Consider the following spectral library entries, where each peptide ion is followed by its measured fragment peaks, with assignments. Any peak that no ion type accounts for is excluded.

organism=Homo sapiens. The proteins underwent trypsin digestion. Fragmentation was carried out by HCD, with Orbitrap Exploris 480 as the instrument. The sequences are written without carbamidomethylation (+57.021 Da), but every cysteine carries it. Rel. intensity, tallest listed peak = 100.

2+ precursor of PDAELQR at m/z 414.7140
{175.120, 29} (y1),
{185.093, 30} (a2),
{213.088, 30} (b2),
{284.126, 11} (b3),
{545.306, 16} (y4),
{616.342, 64} (y5),
{731.372, 100} (y6)
How sure: fairly confident, 95%